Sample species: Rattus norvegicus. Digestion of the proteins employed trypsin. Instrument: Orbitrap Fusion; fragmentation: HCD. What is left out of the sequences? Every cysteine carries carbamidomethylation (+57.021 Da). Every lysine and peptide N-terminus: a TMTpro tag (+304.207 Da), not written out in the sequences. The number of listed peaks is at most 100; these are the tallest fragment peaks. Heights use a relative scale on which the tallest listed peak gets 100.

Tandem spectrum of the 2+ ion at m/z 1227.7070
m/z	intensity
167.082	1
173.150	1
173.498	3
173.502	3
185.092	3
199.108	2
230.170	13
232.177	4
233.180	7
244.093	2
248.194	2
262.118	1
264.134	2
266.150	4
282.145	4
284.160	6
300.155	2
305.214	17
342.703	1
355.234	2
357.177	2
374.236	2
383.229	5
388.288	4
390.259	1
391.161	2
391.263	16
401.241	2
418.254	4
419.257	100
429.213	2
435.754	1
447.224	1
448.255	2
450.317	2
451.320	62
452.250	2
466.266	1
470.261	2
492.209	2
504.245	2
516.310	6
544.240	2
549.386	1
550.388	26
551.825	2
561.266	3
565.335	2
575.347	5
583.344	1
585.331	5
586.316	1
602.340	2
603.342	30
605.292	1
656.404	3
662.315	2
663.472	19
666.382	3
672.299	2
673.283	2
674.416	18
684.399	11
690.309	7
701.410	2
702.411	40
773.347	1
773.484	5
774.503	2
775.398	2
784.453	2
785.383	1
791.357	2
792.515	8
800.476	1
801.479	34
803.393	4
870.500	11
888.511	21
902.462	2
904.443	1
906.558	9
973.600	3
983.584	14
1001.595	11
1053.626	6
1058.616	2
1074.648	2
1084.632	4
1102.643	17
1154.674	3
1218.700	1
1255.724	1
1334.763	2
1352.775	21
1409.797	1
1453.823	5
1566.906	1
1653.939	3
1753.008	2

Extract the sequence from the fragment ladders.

Neutral precursor mass: 2453.399 Da, from m/z 1227.7070 at charge 2+.

Starting from water plus a proton (19.018), the y series reads from the C-terminus:
y1 451.320: +432.302 = K(+304.21)
y2 550.388: +99.068 = V
y3 663.472: +113.084 = L/I
y4 792.515: +129.043 = E
y5 906.558: +114.043 = N
y6 1053.626: +147.068 = F
y7 1154.674: +101.048 = T
y8 1255.724: +101.050 = T
y9 1352.775: +97.051 = P
y10 1453.823: +101.048 = T
y11 1566.906: +113.083 = L/I
y12 1653.939: +87.033 = S
y13 1753.008: +99.069 = V
MH+ minus the last y ion: 701.40 = an open gap

Series: b; read from: N-terminus; start: a proton (1.007):
b1 419.257: +418.250 = N with the terminal +304.21
b2 516.310: +97.053 = P
b3 603.342: +87.032 = S
b4 702.411: +99.069 = V
b5 801.479: +99.068 = V
b6 888.511: +87.032 = S
b7 1001.595: +113.084 = L/I
b8 1102.643: +101.048 = T

The spectrum matches NPSVVSLTPTTFNELVK, whose calculated mass is 2453.403 Da. Telling L from I takes more than these masses.

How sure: firm
Annotated peaks: 167.08 -> PS-H2O internal, 185.09 -> PS internal, 199.11 -> TP internal, 244.09 -> NE internal, 262.12 -> FN internal, 266.15 -> PSV-H2O internal, 282.15 -> TPT-H2O internal, 284.16 -> PSV internal, 300.16 -> TPT internal, 305.21 -> cleaved tag, 357.18 -> NEL internal, 383.23 -> PSVV internal, 391.16 -> FNE internal, 391.26 -> a1, 401.24 -> VSLT internal, 419.26 -> b1, 447.22 -> PTTF internal, 451.32 -> y1, 470.26 -> PSVVS internal, 492.21 -> TFNE internal, 504.25 -> FNEL internal, 516.31 -> b2, 550.39 -> y2, 561.27 -> PTTFN internal, 575.35 -> a3, 583.34 -> PSVVSL internal, 585.33 -> b3-H2O, 586.32 -> b3-NH3, 603.34 -> b3, 663.47 -> y3, 674.42 -> a4, 684.40 -> b4-H2O, 690.31 -> PTTFNE internal, 702.41 -> b4, 773.48 -> a5, 774.50 -> y4-H2O, 784.45 -> b5-NH3, 792.52 -> y4, 801.48 -> b5, 870.50 -> b6-H2O, 888.51 -> b6, 906.56 -> y5, 973.60 -> a7, 983.58 -> b7-H2O, 1001.60 -> b7, 1053.63 -> y6, 1074.65 -> a8, 1084.63 -> b8-H2O, 1102.64 -> b8, 1154.67 -> y7, 1218.70 -> p-H2O²⁺, 1255.72 -> y8, 1334.76 -> y9-H2O, 1352.78 -> y9, 1453.82 -> y10, 1566.91 -> y11, 1653.94 -> y12, 1753.01 -> y13